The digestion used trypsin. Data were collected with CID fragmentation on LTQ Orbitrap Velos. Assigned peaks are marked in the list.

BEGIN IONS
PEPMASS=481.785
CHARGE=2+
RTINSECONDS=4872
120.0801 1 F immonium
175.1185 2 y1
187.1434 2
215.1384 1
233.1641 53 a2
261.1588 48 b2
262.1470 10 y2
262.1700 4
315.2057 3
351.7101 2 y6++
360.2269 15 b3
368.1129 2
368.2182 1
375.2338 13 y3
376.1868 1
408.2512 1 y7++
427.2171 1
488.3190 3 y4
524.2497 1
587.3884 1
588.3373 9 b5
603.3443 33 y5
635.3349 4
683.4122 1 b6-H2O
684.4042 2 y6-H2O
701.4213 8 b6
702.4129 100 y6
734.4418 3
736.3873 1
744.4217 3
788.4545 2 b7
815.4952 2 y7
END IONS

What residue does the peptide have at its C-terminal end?
R = arginine.

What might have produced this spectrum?
FLVDLLSR, 99%

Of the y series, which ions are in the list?
y1, y2, y3, y4, y5, y6 and y7.